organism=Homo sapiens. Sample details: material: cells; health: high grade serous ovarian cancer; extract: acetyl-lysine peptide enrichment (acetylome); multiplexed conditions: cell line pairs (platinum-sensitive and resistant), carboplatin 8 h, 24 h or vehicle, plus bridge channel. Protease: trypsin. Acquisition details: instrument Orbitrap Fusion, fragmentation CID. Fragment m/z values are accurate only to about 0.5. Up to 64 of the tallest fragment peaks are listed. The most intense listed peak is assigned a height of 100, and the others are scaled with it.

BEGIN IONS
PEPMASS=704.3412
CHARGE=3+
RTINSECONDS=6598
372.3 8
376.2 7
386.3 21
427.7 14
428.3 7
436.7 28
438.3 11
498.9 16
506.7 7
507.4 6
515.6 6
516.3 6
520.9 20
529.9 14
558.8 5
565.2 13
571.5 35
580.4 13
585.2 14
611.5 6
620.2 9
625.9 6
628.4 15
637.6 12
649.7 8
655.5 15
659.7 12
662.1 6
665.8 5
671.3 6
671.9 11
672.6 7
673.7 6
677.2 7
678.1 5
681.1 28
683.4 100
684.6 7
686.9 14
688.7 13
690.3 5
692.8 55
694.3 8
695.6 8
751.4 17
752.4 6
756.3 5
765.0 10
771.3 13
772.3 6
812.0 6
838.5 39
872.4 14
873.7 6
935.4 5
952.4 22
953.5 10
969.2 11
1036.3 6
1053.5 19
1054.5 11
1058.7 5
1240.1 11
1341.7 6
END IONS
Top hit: [TMT6plex]-AHFWTWTNSWENFR (confidence 0.99)
Modified residues: a TMT 6/10/11-plex tag on the N-terminus | Elemental formula: C98[13C]4H132N25[15N]O24 | Matched intensity: 49% | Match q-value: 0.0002 | Source protein: N-acetylgalactosamine-6-sulfatase (GALNS, P34059)
Peak annotations:
565.2  y4
751.4  y5
376.2  y5 2+
952.4  y7
1053.5  y8
620.2  y9 2+
438.3  b2
585.2  b3
771.3  b4
386.3  b4 2+
872.4  b5
436.7  b5 2+
1058.7  b6
529.9  b6 2+
580.4  b7 2+
637.6  b8 2+
681.1  b9 2+
969.2  b13 2+
935.4  y7-NH3
571.5  b7-H2O 2+
628.4  b8-H2O 2+
671.9  b9-H2O 2+
765.0  b10-H2O 2+
838.5  y6 or b11 2+
752.4  y5 isotope
772.3  b4 isotope
953.5  y7 isotope
1054.5  y8 isotope